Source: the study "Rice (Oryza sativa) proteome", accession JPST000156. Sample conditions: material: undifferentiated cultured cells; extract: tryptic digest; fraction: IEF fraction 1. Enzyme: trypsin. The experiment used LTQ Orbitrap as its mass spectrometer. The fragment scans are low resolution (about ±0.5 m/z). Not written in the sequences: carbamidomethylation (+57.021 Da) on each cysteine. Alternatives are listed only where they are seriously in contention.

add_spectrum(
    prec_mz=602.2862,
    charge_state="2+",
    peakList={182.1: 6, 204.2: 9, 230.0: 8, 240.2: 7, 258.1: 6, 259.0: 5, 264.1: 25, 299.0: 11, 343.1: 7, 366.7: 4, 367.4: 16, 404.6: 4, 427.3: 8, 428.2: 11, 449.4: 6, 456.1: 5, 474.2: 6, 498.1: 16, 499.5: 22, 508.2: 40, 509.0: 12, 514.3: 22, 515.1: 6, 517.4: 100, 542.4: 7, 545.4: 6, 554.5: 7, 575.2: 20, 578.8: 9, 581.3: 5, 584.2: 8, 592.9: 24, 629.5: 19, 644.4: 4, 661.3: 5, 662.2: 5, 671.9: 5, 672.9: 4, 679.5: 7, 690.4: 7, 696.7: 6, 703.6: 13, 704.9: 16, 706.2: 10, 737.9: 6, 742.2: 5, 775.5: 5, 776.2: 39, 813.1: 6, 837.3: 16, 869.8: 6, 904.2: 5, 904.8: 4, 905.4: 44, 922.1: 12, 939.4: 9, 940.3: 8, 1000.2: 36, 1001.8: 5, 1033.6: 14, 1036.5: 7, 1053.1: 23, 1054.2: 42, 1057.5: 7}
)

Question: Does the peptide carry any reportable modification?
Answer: No, nothing to report.

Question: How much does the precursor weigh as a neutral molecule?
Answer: Applying (m/z − 1.00728) × 2 yields 1202.558 Da.

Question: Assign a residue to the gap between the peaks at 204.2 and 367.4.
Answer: With a residue mass of 163.1, tyrosine (Y) matches the gap of 163.2.

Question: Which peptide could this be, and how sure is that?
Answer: {"GLQEFDFYGK": "99%"}

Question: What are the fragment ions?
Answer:
- 204.2: y2+
- 299.0: b3+
- 367.4: y3+
- 428.2: b4+
- 508.2: y8-H2O++
- 514.3: y4+
- 517.4: y8++
- 575.2: b5+
- 690.4: b6+
- 776.2: y6+
- 837.3: b7+
- 905.4: y7+
- 1000.2: b8+
- 1033.6: y8+
- 1057.5: b9+

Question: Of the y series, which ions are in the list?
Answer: y2, y3, y4, y6, y7 and y8.

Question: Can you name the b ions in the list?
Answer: b3, b4, b5, b6, b7, b8 and b9.

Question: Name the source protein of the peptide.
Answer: U2 small nuclear ribonucleoprotein B'' (Os03g0298800, Q10MR0), residues 71 to 80.

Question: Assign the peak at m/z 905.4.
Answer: The m/z 905.4 peak is y7+, meaning the last 7 residues (EFDFYGK), charge 1+.